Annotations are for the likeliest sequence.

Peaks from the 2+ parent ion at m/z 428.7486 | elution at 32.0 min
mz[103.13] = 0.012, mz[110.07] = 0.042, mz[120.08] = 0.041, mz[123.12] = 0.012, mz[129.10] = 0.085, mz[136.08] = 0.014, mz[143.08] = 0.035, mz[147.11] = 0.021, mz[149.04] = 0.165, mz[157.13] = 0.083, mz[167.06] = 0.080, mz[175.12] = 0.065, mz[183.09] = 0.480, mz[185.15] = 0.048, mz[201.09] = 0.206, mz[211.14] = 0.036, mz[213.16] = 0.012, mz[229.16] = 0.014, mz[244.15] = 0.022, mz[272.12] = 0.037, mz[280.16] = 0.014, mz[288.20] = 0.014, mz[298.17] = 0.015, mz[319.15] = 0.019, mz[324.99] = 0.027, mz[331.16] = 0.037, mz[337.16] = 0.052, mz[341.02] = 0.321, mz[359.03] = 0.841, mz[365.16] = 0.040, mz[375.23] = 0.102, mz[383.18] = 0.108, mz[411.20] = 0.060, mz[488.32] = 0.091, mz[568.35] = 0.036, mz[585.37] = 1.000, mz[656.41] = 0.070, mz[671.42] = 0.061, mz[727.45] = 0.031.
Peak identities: 175.12 (y1 +R); 288.20 (y2 +L); 375.23 (y3 +S); 488.32 (y4 +I); 585.37 (y5 +P); 656.41 (y6 +A); 727.45 (y7 +A); 272.12 (b3 +[+42.0106]-SAA); 568.35 (y5-NH3); 280.16 (PIS-H2O internal); 298.17 (PIS internal)
Call: [+42.0106]-SAAPISLR (prob. 99%)
Molecular formula: C37H65N11O12; Precursor error: +1.4 ppm; Residues whose order the peaks leave open: none

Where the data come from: Proteins were digested with trypsin.